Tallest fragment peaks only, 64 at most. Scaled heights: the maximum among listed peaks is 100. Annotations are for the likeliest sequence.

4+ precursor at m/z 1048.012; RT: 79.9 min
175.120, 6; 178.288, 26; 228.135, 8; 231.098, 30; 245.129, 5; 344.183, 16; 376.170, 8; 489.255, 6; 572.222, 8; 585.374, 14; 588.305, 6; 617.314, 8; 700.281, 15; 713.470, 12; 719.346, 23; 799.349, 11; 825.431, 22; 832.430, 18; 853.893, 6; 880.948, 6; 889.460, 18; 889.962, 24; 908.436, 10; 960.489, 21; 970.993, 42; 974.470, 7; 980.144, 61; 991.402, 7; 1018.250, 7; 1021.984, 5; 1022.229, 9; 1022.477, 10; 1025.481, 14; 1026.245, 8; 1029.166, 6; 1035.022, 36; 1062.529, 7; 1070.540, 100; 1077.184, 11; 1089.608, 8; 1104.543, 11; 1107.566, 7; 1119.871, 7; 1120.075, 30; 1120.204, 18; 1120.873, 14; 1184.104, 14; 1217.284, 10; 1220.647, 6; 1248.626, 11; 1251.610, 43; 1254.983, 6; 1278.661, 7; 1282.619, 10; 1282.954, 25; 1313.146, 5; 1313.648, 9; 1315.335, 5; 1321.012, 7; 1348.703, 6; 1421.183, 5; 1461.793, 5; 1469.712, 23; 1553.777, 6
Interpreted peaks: [(175.120, "y1 +R"), (585.374, "y5"), (713.470, "y6 +K"), (1089.608, "y9 +FND"), (1220.647, "y10 +M"), (1348.703, "y11 +Q"), (1461.793, "y12 +L"), (825.431, "y14^2 +GM"), (889.460, "y15^2 +Q"), (970.993, "y16^2 +Y"), (1035.022, "y17^2 +Q"), (1070.540, "y18^2 +A"), (1120.075, "y19^2 +V"), (1184.104, "y20^2 +Q"), (1248.626, "y21^2 +E"), (1313.146, "y22^2 +E"), (1421.183, "y24^2 +SE"), (1469.712, "y25^2 +P"), (980.144, "y25^3"), (1029.166, "y26^3 +F"), (1077.184, "y28^3 +SG"), (1119.871, "y29^3 +Q"), (1282.619, "y33^3"), (231.098, "b2 +TE"), (344.183, "b3 +I"), (588.305, "b5 +PF"), (719.346, "b6 +M"), (832.430, "b7 +L"), (960.489, "b8 +Q"), (1104.543, "b10 +SG"), (1251.610, "b11 +F"), (880.948, "y15-NH3^2"), (228.135, "int. QV"), (245.129, "int. PF"), (376.170, "int. PFM"), (489.255, "int. IPFM"), (572.222, "int. PSEEE"), (617.314, "int. PFMLQ"), (700.281, "int. PSEEEQ"), (889.962, "y15^2 13C"), (1120.204, "y29^3 13C"), (1282.954, "y33^3 13C"), (1313.648, "y22^2 13C")]
Peptide matches:
* TEIPFMLQSGFPSEEEQVAQYQGMLQMFNDKPVTLR - 99%
Elemental formula: C186H286N46O58S3
Backbone bonds with an ion: 25 of 35
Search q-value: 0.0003
Taxon: Escherichia coli
Stretches of unproven order: T1-E2, P4-F5, S9-G10, S13-E14, G23-M24, F28-D30, P32-L35

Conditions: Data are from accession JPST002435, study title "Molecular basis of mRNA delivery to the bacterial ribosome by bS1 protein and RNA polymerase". The sample originates from Escherichia coli. Sample details: fraction: peptide SEC fraction 5. The enzyme used for digestion was trypsin. Mass spectrometer Orbitrap Fusion Lumos, fragmentation HCD.